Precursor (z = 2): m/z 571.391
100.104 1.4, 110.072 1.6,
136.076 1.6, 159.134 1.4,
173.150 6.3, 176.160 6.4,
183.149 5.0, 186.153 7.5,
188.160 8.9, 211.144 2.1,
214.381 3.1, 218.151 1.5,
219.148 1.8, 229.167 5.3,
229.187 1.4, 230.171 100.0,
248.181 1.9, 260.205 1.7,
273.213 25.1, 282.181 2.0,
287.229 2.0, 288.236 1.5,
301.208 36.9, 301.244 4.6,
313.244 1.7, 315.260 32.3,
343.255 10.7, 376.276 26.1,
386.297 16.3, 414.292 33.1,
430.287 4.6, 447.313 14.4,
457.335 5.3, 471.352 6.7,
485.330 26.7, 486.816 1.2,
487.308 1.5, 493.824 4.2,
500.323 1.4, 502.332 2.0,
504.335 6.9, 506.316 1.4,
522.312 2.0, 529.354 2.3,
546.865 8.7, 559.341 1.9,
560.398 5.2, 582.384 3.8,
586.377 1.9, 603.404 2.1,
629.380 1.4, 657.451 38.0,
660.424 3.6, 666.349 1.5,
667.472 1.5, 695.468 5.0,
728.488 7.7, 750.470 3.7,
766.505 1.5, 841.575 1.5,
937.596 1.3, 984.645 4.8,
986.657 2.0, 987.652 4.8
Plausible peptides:
  [TMT6plex]-AIAPIAK[TMT6plex] - 50%
  [TMT6plex]-AAIPIAK[TMT6plex] - 25%
Measured neutral mass: 1140.767 Da
Ion assignments for the first candidate: 183.15 -> internal PI-CO | 211.14 -> internal PI | 230.17 -> tag ion | 273.21 -> a1 | 282.18 -> internal IAP | 301.21 -> b1 | 376.28 -> y1 | 386.30 -> a2 | 414.29 -> b2 | 430.29 -> y2-NH3 | 447.31 -> y2 | 457.34 -> a3 | 485.33 -> b3 | 560.40 -> y3 | 582.38 -> b4 | 657.45 -> y4 | 667.47 -> a5 | 695.47 -> b5 | 728.49 -> y5 | 766.51 -> b6 | 841.58 -> y6

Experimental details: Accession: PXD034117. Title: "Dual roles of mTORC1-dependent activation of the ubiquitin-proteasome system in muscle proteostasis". Material from Mus musculus was analysed. Conditions of this sample: material: skeletal muscle. Digest: trypsin. Spectrometer: Q Exactive HF.